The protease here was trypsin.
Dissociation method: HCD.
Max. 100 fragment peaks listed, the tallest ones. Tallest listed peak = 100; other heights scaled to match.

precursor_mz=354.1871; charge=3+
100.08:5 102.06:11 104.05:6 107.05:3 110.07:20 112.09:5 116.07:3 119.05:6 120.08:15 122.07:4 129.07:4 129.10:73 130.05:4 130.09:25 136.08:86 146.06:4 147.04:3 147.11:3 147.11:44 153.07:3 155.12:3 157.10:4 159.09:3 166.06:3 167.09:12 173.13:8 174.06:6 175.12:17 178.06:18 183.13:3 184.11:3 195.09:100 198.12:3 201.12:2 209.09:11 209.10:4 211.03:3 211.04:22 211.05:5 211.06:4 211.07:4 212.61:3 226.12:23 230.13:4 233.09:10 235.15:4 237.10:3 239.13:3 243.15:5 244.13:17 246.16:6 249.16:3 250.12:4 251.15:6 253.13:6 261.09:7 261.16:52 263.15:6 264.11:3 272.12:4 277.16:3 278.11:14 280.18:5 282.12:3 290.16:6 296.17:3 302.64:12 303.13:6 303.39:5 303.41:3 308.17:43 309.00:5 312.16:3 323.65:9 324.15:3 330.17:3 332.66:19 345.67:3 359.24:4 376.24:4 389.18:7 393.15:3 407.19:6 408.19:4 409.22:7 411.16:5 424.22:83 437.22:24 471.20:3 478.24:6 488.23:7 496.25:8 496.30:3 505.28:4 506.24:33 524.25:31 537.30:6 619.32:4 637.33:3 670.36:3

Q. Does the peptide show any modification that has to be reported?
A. No, there is none to report.

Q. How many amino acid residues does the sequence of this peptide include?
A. The peptide has 9 residues.

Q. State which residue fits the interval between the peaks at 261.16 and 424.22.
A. Observed difference: 163.06. Matching residue: tyrosine (Y). Residue mass: 163.06.

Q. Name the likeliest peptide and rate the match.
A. GHIESLYNK (confidence 0.99)

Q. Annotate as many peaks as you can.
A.
102.06	immonium E
110.07	immonium H
129.10	y1-H2O
130.09	y1-NH3
136.08	immonium Y
147.11	y1
167.09	a2
173.13	int. SL-CO
195.09	b2
201.12	int. SL
212.61	y3 2+
243.15	y2-H2O
244.13	y2-NH3
249.16	int. LY-CO
250.12	int. YN-CO
251.15	int. HI
261.16	y2
277.16	int. LY
278.11	int. YN
280.18	a3
290.16	b3-H2O
308.17	b3
312.16	int. IES-H2O
330.17	int. IES
407.19	y3-NH3
409.22	a4
424.22	y3
437.22	b4
496.25	a5
506.24	b5-H2O
524.25	b5
537.30	y4
619.32	b6-H2O
637.33	b6

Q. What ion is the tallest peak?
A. The signal at m/z 195.09 is annotated b2: the first 2 residues (GH), charge 1+.

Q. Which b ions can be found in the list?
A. b2, b3, b4, b5 and b6.

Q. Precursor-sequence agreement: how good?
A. The expected m/z is 354.1856, making the error +4.3 ppm.

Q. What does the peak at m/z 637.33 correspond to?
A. The peak at m/z 637.33 comes from b6, that is, the first 6 residues (GHIESL), charge 1+.